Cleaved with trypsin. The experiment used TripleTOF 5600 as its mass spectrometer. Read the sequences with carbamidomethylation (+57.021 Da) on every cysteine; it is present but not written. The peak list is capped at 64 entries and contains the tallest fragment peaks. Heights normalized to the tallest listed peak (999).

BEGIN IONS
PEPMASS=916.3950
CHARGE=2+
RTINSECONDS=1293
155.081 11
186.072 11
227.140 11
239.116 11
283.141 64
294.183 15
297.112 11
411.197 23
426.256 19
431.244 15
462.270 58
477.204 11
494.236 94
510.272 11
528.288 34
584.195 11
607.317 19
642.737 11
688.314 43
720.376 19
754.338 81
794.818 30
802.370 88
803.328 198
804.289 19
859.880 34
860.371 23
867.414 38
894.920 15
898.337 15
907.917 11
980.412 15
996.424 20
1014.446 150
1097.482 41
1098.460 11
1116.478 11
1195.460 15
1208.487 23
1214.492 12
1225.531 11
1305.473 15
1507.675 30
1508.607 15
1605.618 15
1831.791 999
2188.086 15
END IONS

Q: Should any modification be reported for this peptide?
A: Yes; acetylation on the N-terminus and phosphorylation on T7.

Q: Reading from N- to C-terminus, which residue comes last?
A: Lysine, symbol K.

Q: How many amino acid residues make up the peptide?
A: A total of 15 residues.

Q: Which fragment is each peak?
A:
b2 227.140
internal PGQ 283.141
y2 294.183
internal PGQQ 411.197
y3 431.244
y4 528.288
y5 688.314
b7-H3PO4 720.376
y13-H3PO4^2+ 754.338
y13-NH3^2+ 794.818
y6 802.370
y13^2+ 803.328
y14^2+ 859.880
parent-H3PO4^2+ 867.414
y8-H2O 996.424
y8 1014.446
y9-H3PO4 1097.482
y9 1195.460
y10-H3PO4 1225.531
y13-H3PO4 1507.675
y12 1508.607
parent 1831.791

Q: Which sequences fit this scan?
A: (ac)-ALPGQQT(ph)PDNCPHFK
Assignment confidence: 0.99
Alternative assignments: n/a

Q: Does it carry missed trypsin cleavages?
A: No.

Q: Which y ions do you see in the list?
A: y2, y3, y4, y5, y6, y8, y9, y12, y13 and y14.

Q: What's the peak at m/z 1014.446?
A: Ion y8 is the peak at m/z 1014.446: the last 8 residues (PDNCPHFK), charge 1+.

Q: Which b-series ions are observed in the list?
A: b2.